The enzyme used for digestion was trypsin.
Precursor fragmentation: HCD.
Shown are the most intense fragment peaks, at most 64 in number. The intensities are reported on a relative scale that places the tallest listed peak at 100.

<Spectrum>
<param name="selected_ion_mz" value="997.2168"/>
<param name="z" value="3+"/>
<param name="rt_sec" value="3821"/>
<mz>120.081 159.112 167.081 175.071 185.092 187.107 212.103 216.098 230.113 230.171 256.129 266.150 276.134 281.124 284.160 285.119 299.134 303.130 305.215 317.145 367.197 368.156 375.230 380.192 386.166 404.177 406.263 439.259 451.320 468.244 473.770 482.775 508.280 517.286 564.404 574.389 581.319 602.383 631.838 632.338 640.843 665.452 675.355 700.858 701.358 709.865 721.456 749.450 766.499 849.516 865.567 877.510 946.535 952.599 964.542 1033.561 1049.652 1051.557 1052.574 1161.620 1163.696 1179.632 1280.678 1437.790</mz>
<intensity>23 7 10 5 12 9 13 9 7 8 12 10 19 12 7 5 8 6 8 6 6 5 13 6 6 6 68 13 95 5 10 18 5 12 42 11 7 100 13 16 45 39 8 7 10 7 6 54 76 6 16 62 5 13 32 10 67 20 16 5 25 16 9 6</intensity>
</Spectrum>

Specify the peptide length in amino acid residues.
It has 23 residues.

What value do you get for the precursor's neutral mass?
The neutral mass is 2988.629 Da, from (m/z − 1.00728) × 3.

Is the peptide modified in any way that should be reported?
Yes. Mods: a TMTpro tag on the N-terminus and a TMTpro tag on K23.

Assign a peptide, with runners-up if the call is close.
(tmtpro)-TPVFQSSQTSSVSSVNPSVTTIK(tmtpro) [0.99]

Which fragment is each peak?
mz,ion
602.383,b(3)
451.320,y(1)
766.499,y(4)
406.263,b(1)
1049.652,y(7)
877.510,b(5)
749.450,b(4)
564.404,y(2)
665.452,y(3)
964.542,b(6)
1163.696,y(8)
120.081,immonium F
276.134,internal-FQ
865.567,y(5)
1179.632,b(8)
212.103,internal-NP
952.599,y(6)
281.124,internal-NPS-18
185.092,internal-PS
574.389,a(3)
266.150,internal-PSV-18
167.081,internal-PS-18
1033.561,b(7)-18
187.107,internal-SV
216.098,internal-QS
1280.678,b(9)
305.215,intact tag
299.134,internal-NPS
159.112,internal-SV-28
230.113,internal-QT
284.160,internal-PSV
303.130,internal-QSS
404.177,internal-SSQT
721.456,a(4)
317.145,internal-SQT
849.516,a(5)
1161.620,b(8)-18
946.535,b(6)-18
175.071,internal-SS
285.119,internal-QSS-18

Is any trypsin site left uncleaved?
No, none.